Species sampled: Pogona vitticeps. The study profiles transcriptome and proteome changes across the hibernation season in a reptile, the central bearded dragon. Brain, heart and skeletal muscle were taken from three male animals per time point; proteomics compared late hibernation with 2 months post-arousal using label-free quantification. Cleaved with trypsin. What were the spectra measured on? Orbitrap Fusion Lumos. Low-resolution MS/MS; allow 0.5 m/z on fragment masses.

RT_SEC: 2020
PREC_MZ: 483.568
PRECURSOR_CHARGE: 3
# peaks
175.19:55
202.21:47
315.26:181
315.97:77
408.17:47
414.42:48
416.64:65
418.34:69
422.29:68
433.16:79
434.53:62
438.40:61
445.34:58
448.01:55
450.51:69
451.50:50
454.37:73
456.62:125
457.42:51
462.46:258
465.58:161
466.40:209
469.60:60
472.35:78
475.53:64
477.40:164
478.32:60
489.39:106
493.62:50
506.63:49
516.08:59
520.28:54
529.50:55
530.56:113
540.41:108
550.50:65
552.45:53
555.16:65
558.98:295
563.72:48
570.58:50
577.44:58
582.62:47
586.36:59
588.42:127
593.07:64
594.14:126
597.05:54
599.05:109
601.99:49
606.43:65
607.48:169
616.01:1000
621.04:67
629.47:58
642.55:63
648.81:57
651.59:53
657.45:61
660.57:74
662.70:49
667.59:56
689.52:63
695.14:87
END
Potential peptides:
- AM(+15.99)NGESVDGRQIR (very strong)
PTMs: oxidation on M2; Chemical formula: C56H97N21O22S; Theoretical neutral mass: 1447.6838 Da; Bonds covered: 5 of 12; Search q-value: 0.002; Order not fixed by the main ion series: A1-M2, S6-I12
Explained peaks:
175.19 → y1 +R
465.58 → y8^2
530.56 → y9^2 +E
558.98 → y10^2 +G
616.01 → y11^2 +N
315.26 → y5^2 or b3-18